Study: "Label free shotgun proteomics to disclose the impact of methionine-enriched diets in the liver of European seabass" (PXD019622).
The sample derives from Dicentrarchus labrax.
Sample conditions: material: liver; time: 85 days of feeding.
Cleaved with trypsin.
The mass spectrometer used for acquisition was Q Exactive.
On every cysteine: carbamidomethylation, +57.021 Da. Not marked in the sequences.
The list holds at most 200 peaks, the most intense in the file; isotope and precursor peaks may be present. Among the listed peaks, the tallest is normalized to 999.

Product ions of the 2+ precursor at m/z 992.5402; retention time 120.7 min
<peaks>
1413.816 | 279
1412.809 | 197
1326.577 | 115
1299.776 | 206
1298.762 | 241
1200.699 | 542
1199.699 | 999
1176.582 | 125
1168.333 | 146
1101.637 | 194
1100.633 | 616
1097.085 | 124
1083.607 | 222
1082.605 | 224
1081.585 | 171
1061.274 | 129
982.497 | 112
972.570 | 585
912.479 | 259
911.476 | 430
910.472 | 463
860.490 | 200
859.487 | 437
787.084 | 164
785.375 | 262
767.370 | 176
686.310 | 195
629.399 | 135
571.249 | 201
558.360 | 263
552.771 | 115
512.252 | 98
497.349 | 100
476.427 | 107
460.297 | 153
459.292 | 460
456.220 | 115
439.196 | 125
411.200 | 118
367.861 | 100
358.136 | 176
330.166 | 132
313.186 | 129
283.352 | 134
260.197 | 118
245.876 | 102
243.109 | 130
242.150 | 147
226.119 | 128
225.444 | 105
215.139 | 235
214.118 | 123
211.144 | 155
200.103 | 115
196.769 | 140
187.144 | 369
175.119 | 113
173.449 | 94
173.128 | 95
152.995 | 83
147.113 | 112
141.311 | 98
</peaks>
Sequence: TLDGGQNVVQLETAVGAAIK
Estimated probability: 99%
Also possible: none
Formula: C85H146N24O30; Error: +1.1 ppm; Backbone bonds with an ion: 13 of 19; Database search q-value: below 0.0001; Organism: Dicentrarchus labrax; Measured neutral mass: 1983.066 Da
Fragment matches:
y1 147.113
y2 260.197
y5 459.292
y6 558.360
y7 629.399
y9 859.487
y10 972.570
y11 1100.633
y12 1199.699
y13 1298.762
y14 1412.809
b2 215.139
b3 330.166
b7 686.310
b8 785.375
b8-H2O 767.370
a2 187.144
internal-GAA 200.103
internal-NV 214.118
internal-QL 242.150
internal-QN 243.109
internal-NVV 313.186
internal-DGGQ 358.136
y5 M+1 460.297
y9 M+1 860.490
y11 M+1 1101.637
y12 M+1 1200.699
y13 M+1 1299.776
y14 M+1 1413.816